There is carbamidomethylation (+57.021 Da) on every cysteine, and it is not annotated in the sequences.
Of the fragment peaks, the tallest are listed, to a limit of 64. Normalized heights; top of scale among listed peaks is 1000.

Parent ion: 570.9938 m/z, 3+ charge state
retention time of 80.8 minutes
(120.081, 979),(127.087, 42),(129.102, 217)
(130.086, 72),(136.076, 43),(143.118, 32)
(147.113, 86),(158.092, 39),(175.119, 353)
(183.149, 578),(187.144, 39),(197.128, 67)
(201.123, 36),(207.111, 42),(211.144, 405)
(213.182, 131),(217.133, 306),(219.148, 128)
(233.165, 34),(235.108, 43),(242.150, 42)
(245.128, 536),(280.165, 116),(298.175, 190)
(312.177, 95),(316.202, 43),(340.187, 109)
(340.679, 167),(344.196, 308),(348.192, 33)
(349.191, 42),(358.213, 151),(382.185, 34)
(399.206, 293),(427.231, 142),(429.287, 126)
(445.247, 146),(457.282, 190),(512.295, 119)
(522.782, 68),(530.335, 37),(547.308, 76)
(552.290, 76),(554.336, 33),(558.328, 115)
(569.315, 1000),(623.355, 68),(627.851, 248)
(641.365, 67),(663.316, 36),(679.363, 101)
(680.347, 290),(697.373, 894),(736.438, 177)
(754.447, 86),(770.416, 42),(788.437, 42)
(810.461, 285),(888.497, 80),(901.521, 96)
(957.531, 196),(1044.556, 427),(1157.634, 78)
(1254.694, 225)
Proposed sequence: LPFVPISFIQGISHR, probability 99%
Elemental formula: C82H127N21O19 | Calculated mass: 1709.9617 Da | Error: -1.2 ppm | Bond coverage: 13 of 14 | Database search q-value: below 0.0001 | Source protein: Calcium load-activated calcium channel (DPMN_150840, A0A9D4FH83) | Position in protein: 112-126 | Taxon: Dreissena polymorpha | Residues the ladder does not order: L1-P2
Fragment annotation: {"120.081": "Imm-F", "158.092": "y1-NH3", "175.119": "y1", "183.149": "a2", "197.128": "int(VP)", "201.123": "int(IS)", "207.111": "int(SF-CO)", "211.144": "b2", "217.133": "int(PF-CO)", "235.108": "int(SF)", "242.150": "int(IQ)", "245.128": "int(PF)", "280.165": "int(PIS-H2O)", "298.175": "int(PIS)", "312.177": "y2", "340.187": "y6-H2O²⁺", "340.679": "y6-NH3²⁺", "344.196": "int(PFV)", "348.192": "int(ISF)", "349.191": "y6²⁺", "358.213": "b3", "382.185": "y3-NH3", "399.206": "y3", "429.287": "a4", "445.247": "int(PISF)", "457.282": "b4", "512.295": "y4", "522.782": "y9²⁺", "552.290": "y5-NH3", "554.336": "b5", "558.328": "int(PISFI)", "569.315": "y5", "627.851": "y11²⁺", "641.365": "int(PFVPIS)", "679.363": "y6-H2O", "680.347": "y6-NH3", "697.373": "y6", "736.438": "b7-H2O", "754.447": "b7", "810.461": "y7", "901.521": "b8", "957.531": "y8", "1044.556": "y9", "1157.634": "y10", "1254.694": "y11"}

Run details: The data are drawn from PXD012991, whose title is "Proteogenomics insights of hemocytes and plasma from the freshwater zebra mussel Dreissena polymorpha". Sample origin: Dreissena polymorpha. Proteins were cut into peptides with trypsin. Instrument used: Q Exactive.